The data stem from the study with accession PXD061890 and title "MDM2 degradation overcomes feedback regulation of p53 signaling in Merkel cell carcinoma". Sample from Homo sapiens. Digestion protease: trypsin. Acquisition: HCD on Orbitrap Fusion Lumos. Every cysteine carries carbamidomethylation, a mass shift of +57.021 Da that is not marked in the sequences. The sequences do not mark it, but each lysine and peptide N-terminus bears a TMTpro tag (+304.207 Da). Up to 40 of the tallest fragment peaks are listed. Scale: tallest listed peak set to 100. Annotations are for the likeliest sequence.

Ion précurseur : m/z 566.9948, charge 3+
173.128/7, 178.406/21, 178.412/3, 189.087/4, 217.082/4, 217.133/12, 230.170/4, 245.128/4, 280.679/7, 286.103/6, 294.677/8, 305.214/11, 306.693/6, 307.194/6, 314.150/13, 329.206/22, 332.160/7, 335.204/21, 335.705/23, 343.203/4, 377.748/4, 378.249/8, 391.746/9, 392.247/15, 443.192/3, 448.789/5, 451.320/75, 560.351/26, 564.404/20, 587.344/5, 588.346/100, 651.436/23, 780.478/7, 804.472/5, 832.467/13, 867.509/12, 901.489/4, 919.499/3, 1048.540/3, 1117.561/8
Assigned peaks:
| m/z | ion |
|---|---|
| 451.32 | y1 |
| 564.40 | y2 |
| 651.44 | y3 |
| 780.48 | y4 |
| 867.51 | y5 |
| 588.35 | b2 |
| 832.47 | b4 |
| 919.50 | b5 |
| 1048.54 | b6 |
| 901.49 | b5-H2O |
| 1117.56 | b7-H2O |
| 560.35 | a2 |
| 804.47 | a4 |
| 189.09 | internal-SE-CO |
| 217.08 | internal-SE |
| 217.13 | internal-PF-CO |
| 245.13 | internal-PF |
| 314.15 | internal-PFS-H2O |
| 332.16 | internal-PFS |
| 305.21 | whole tag |
Match: PWPFSESIK
How sure: very strong, 99%
Other possibilities: none close
Molecular formula: C69[13C]14H125N13[15N]4O20; Mass error: -0.7 ppm; Matched intensity: 65%; Bond coverage: 6 of 8; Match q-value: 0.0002; Protein: Autophagy-related protein 2 homolog B (ATG2B, Q96BY7); Organism: Homo sapiens; Measured neutral mass: 1697.963 Da